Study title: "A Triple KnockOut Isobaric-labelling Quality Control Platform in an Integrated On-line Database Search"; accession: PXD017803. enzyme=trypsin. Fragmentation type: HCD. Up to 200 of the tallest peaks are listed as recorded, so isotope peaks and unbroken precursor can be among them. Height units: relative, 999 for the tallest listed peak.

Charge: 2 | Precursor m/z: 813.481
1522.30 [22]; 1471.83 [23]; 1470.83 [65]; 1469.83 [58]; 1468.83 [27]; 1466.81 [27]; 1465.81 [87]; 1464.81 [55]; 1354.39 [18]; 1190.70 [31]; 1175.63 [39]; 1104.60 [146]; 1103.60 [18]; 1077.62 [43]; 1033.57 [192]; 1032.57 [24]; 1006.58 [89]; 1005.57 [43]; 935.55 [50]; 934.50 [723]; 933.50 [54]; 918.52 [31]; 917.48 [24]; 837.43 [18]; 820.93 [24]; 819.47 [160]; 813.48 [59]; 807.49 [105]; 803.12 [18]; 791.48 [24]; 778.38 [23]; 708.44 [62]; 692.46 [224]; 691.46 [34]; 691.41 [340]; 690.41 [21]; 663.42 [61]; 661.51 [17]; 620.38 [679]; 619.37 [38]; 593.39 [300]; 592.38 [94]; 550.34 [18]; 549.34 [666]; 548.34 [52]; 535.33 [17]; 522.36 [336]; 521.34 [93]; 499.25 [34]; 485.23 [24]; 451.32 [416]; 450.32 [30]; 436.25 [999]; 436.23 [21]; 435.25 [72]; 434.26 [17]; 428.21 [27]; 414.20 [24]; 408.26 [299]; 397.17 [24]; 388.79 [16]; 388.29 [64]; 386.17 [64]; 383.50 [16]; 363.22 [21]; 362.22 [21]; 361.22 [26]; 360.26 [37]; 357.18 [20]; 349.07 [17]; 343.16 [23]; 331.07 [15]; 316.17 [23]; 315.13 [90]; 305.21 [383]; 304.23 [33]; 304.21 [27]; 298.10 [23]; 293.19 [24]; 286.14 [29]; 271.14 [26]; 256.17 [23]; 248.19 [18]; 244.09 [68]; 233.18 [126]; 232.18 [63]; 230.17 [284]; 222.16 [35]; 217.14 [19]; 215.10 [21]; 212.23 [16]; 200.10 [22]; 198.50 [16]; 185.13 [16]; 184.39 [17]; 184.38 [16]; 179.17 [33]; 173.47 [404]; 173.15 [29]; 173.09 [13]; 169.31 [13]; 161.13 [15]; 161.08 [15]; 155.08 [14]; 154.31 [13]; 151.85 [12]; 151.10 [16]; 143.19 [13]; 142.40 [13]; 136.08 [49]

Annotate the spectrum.
451.32 [y1 +K[iTRAQ8plex]] | 522.36 [y2 +A] | 593.39 [y3 +A] | 692.46 [y4 +V] | 807.49 [y5 +D] | 935.55 [y6 +Q] | 1006.58 [y7 +A] | 1077.62 [y8 +A] | 1190.70 [y9 +L] | 436.25 [b1 +[iTRAQ8plex]-M] | 549.34 [b2 +L] | 620.38 [b3 +A] | 691.41 [b4 +A] | 819.47 [b5 +Q] | 934.50 [b6 +D] | 1033.57 [b7 +V] | 1104.60 [b8 +A] | 1175.63 [b9 +A] | 918.52 [y6-17] | 917.48 [b6-17] | 408.26 [a1] | 521.34 [a2] | 592.38 [a3] | 663.42 [a4] | 791.48 [a5] | 1005.57 [a7] | 813.48 [precursor(2+)] | 185.13 [internal LA] | 200.10 [internal AQ] | 215.10 [internal DV] | 244.09 [internal QD] | 256.17 [internal LAA] | 271.14 [internal AAQ] | 286.14 [internal DVA] | 315.13 [internal AQD] | 343.16 [internal QDV] | 357.18 [internal DVAA] | 386.17 [internal AAQD] | 414.20 [internal AQDV] | 305.21 [cleaved tag] | 550.34 [b2+i]

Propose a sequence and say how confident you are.
[iTRAQ8plex]-MLAAQDVAAK[iTRAQ8plex]
Certainty: firm, 99%

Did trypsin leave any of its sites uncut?
None present.

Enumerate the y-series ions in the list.
y1, y2, y3, y4, y5, y6, y7, y8 and y9.

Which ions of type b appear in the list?
b1, b2, b3, b4, b5, b6, b7, b8 and b9.